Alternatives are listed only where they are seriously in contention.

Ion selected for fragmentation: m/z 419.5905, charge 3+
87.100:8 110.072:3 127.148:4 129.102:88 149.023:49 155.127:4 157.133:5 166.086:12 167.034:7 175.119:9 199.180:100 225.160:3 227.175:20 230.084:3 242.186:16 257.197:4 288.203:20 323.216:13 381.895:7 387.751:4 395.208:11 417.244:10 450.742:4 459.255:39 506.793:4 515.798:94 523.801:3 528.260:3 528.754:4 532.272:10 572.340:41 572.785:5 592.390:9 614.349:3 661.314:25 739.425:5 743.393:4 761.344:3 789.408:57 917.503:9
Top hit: LILKKEDEIR (very high, 99%)
PTMs: none
Molecular formula: C56H101N15O17
Intensity explained: 67%
Backbone bonds with an ion: 9 of 9
Source protein: Rho guanine nucleotide exchange factor 10 (ARHGEF10, O15013)
Protein's organism: Homo sapiens
Precursor neutral mass: 1255.750 Da
Stretches of unproven order: none
Peaks accounted for:
ion	m/z
y1	175.119
a2	199.180
b2	227.175
internal-LK	242.186
internal-KK	257.197
y2	288.203
y9³⁺	381.895
y6²⁺	395.208
y3	417.244
y7-NH3²⁺	450.742
y7²⁺	459.255
y8-H2O²⁺	506.793
y8²⁺	515.798
y4	532.272
y9²⁺	572.340
y5	661.314
y6	789.408
y7	917.503

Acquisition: The biological material was derived from Homo sapiens. The sample: strain: A549; material: cells; treatment: TNF-alpha; extract: FLAG-TNF receptor complex pull-down, in-gel digestion; method: SILAC labelling; fraction: 2. Cleavage enzyme: trypsin. The fragmentation method was HCD.